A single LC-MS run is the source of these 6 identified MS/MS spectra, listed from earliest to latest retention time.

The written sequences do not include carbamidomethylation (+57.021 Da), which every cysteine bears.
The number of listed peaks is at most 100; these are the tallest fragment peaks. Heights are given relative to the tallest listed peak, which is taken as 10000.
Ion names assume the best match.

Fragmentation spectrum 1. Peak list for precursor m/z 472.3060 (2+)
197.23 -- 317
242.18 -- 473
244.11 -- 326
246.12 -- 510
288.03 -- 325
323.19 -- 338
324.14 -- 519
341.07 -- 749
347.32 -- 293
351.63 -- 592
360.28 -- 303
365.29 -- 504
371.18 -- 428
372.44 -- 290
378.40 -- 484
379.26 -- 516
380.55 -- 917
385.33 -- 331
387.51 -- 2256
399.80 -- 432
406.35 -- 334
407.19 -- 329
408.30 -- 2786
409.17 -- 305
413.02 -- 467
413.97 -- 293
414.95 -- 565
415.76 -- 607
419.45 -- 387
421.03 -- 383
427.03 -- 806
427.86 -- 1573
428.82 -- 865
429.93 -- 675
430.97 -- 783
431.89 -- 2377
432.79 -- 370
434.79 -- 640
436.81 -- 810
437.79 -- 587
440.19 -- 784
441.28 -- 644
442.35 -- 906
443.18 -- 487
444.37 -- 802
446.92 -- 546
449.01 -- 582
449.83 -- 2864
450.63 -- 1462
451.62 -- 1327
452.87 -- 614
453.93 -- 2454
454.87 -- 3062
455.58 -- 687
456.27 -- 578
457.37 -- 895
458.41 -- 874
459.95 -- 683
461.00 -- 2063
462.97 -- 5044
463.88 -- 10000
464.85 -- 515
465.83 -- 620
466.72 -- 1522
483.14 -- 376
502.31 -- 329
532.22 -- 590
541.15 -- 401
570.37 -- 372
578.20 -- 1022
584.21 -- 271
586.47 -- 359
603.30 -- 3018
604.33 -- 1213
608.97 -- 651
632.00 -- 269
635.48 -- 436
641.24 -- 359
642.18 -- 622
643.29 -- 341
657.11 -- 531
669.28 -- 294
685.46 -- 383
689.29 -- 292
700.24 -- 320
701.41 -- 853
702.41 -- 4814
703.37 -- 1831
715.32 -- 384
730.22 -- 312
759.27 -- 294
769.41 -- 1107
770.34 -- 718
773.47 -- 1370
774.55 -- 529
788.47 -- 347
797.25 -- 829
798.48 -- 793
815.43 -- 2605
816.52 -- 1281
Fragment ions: [(532.22, "y5"), (603.30, "y6"), (702.41, "y7"), (815.43, "y8"), (408.30, "y8(2+)"), (641.24, "b7"), (769.41, "b8"), (323.19, "b3-18"), (324.14, "b3-17"), (462.97, "precursor-18(2+)"), (604.33, "y6 isotope"), (703.37, "y7 isotope"), (770.34, "b8 isotope"), (816.52, "y8 isotope")]
Peptide candidates:
1) KLVAATGKR (very high)
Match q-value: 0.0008

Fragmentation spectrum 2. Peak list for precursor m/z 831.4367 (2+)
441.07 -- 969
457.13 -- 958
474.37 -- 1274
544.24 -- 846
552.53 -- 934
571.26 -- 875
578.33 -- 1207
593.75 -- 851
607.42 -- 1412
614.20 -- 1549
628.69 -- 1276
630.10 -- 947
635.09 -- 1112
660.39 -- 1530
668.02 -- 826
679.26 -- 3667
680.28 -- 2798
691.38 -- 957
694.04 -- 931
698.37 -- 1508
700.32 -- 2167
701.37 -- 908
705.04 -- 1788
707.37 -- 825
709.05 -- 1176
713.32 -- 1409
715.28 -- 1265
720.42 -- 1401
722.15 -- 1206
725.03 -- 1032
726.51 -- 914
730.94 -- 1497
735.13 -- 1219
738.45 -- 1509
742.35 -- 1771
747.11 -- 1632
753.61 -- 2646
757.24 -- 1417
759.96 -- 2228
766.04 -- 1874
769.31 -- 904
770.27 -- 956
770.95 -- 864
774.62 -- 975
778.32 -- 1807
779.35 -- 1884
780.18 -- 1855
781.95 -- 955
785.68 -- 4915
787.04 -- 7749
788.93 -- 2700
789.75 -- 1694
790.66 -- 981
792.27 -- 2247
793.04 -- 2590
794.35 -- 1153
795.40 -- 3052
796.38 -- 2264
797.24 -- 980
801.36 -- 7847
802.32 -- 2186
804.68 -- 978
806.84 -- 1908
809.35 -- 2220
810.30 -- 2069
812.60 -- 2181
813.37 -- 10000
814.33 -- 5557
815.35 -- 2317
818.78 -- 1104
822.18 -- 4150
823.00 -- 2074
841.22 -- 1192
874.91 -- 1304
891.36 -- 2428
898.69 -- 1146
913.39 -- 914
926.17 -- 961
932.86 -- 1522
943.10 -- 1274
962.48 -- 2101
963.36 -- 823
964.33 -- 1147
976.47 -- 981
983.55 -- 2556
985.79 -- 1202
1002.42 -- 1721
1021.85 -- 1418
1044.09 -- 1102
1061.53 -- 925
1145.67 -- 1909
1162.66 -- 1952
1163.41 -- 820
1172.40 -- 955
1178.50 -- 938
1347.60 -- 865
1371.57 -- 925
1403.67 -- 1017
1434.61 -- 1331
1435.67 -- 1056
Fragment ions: [(679.26, "y7"), (778.32, "y8"), (891.36, "y9"), (962.48, "y10"), (1061.53, "y11"), (1162.66, "y12"), (1347.60, "y14"), (1434.61, "y15"), (700.32, "b7"), (983.55, "b10"), (822.18, "precursor-18(2+)"), (701.37, "b7 isotope"), (963.36, "y10 isotope"), (1435.67, "y15 isotope")]
Peptide candidates:
1) VKSGQTVALVGNSGCGK (very high)
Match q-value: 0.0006

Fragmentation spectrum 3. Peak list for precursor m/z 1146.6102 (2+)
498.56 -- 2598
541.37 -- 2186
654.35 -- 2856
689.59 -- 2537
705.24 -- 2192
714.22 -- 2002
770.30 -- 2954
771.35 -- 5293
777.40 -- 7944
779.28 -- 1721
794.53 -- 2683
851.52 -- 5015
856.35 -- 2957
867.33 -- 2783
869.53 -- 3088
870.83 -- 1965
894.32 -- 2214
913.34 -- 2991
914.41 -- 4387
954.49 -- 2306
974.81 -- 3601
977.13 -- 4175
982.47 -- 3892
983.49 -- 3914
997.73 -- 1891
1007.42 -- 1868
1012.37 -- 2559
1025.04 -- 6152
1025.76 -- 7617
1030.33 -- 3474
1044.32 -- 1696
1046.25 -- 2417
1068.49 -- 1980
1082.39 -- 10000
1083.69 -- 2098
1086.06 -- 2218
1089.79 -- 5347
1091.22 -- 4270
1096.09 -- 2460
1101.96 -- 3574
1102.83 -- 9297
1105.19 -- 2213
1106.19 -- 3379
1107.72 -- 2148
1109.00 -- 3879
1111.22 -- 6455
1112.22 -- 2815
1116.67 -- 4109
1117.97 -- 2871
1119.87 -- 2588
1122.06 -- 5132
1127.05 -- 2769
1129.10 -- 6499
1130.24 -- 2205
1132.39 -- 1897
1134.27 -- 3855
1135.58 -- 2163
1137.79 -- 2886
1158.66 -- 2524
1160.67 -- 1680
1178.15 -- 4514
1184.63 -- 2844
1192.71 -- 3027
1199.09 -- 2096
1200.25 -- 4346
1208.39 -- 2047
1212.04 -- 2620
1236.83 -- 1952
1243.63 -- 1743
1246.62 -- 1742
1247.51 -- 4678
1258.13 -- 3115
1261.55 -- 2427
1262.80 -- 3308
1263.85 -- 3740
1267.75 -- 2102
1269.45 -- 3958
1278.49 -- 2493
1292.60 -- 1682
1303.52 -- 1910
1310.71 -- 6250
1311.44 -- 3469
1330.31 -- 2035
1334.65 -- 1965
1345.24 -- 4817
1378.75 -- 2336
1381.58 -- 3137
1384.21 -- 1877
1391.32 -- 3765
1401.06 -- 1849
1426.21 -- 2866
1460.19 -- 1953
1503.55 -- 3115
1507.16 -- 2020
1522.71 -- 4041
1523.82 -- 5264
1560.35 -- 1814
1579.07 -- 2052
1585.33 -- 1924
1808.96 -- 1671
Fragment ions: [(770.30, "y8"), (1310.71, "y14"), (1068.49, "y22(2+)"), (654.35, "b6"), (982.47, "b9"), (1208.39, "b11"), (1522.71, "b15"), (1292.60, "y14-18"), (1334.65, "b13-18"), (869.53, "y9 or b8"), (954.49, "a9 or y20(2+)"), (1137.79, "precursor-18(2+)")]
Peptide candidates:
1) RVETPASKIPEGSAVPATDAAPK (high)
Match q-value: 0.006

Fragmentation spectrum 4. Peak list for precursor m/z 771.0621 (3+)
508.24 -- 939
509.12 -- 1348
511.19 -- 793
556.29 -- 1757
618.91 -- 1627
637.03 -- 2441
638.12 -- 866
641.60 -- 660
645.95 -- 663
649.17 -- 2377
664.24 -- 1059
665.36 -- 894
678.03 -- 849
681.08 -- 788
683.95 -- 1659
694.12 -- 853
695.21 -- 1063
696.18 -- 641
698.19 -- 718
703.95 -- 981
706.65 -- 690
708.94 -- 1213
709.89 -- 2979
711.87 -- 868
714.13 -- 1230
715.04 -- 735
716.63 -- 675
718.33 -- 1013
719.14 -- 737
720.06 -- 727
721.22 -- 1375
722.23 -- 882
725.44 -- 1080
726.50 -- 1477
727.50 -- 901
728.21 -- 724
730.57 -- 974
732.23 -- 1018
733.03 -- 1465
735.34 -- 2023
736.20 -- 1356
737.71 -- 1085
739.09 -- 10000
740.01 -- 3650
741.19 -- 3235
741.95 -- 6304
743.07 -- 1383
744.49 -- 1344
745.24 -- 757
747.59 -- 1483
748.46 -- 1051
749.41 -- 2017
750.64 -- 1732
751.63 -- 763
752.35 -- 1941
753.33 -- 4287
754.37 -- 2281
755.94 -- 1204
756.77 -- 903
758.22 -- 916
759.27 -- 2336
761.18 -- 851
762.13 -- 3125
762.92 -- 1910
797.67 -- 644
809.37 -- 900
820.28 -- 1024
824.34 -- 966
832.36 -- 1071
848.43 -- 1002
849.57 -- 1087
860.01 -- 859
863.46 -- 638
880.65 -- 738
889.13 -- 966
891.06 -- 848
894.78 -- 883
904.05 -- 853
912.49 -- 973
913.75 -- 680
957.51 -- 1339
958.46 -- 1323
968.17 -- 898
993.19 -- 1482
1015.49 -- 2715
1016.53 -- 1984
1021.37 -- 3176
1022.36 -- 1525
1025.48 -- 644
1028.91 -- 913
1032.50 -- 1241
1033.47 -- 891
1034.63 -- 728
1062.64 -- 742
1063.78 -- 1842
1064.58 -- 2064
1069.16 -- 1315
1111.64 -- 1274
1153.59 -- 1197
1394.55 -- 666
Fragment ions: [(809.37, "y6"), (1021.37, "y8"), (511.19, "y8(2+)"), (889.13, "y14(2+)"), (957.51, "y15(2+)"), (993.19, "y16(2+)"), (912.49, "b9"), (1025.48, "b10"), (1153.59, "b11"), (645.95, "b12(2+)"), (1069.16, "b19(2+)"), (1022.36, "y8 isotope")]
Peptide candidates:
1) AIAAAHTYLLKHPDDEMMKR (high)
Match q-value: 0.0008

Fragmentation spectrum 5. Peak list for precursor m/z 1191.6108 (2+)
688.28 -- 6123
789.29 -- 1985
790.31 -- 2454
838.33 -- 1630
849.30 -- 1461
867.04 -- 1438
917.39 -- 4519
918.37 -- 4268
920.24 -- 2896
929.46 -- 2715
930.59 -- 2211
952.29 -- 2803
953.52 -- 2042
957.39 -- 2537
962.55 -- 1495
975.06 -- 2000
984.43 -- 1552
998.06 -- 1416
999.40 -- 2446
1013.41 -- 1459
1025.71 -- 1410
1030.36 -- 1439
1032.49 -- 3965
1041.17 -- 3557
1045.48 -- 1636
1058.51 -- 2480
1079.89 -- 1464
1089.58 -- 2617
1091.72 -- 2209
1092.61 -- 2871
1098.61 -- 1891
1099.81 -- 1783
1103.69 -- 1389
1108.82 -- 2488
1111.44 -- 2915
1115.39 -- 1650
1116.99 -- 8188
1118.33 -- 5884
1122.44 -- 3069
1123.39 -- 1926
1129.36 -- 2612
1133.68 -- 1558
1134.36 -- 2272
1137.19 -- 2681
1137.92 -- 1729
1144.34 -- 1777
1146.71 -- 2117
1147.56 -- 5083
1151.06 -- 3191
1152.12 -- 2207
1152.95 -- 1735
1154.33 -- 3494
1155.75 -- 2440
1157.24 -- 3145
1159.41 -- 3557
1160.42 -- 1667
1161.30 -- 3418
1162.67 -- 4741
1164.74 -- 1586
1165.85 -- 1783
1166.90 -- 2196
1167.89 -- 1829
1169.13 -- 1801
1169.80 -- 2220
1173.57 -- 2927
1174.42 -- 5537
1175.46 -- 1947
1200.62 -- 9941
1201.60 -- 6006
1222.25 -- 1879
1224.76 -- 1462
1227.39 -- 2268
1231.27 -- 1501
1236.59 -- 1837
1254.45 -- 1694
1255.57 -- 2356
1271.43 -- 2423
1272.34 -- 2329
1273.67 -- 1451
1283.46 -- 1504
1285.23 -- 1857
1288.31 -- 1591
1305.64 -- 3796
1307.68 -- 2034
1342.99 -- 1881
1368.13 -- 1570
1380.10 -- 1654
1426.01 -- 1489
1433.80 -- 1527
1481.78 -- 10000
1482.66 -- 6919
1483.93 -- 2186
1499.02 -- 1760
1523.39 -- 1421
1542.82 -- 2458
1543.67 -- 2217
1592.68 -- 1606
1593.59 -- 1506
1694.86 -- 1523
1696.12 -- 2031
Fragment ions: [(688.28, "y6"), (789.29, "y7"), (917.39, "y8"), (1032.49, "y9"), (1103.69, "y10"), (1200.62, "y11"), (1271.43, "y12"), (1481.78, "y14"), (1091.72, "y21(2+)"), (1111.44, "b11"), (1694.86, "b17"), (1201.60, "y11 isotope"), (1272.34, "y12 isotope"), (1482.66, "y14 isotope")]
Peptide candidates:
1) ISSSGIVEQPLAPADKTPGTEER (very high)
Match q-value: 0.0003

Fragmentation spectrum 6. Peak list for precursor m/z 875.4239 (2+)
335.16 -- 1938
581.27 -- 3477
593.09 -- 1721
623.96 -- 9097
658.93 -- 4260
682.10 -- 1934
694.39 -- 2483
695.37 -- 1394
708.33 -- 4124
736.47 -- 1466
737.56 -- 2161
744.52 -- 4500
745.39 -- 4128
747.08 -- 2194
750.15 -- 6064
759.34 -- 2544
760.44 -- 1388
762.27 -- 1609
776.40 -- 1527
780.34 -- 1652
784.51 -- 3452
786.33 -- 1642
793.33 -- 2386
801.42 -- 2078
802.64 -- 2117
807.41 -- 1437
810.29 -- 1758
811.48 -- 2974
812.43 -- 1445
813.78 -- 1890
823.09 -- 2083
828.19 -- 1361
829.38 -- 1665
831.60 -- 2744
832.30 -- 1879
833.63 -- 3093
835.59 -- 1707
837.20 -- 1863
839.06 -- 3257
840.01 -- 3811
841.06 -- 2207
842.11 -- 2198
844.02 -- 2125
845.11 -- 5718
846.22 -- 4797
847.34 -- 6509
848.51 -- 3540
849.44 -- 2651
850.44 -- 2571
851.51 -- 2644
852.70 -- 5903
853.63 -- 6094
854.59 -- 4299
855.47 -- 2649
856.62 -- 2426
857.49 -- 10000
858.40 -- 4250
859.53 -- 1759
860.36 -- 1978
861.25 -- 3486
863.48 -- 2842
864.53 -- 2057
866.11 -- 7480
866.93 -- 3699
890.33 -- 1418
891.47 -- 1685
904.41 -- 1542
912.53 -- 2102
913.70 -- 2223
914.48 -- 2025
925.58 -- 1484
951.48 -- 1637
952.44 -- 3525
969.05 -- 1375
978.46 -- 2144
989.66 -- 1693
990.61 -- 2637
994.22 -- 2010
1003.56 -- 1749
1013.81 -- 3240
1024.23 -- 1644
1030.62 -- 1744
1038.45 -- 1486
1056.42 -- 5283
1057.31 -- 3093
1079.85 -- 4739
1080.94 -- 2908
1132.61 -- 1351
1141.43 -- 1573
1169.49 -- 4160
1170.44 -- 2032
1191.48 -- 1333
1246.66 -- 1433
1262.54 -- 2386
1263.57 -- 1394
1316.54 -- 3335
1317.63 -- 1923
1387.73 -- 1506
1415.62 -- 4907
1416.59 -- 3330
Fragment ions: [(335.16, "y3"), (581.27, "y5"), (694.39, "y6"), (1246.66, "y11"), (623.96, "y11(2+)"), (747.08, "y13(2+)"), (840.01, "y14(2+)"), (1056.42, "b9"), (1169.49, "b10"), (1316.54, "b11"), (658.93, "b11(2+)"), (1415.62, "b12"), (1038.45, "b9-18"), (866.11, "precursor-18(2+)"), (695.37, "y6 isotope"), (1057.31, "b9 isotope"), (1170.44, "b10 isotope"), (1317.63, "b11 isotope"), (1416.59, "b12 isotope")]
Peptide candidates:
1) AWMDGSHRDIFVTSK (very high)
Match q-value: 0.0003

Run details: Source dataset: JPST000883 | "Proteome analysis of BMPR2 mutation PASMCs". Sampled organism(s): Mus musculus. Recorded for this sample: material: pulmonary artery smooth muscle cells; treatment: hypoxia. Proteins were cut into peptides with trypsin. Acquisition was done on Orbitrap Fusion ETD. Fragments were measured at unit resolution, so match them within 0.5 m/z.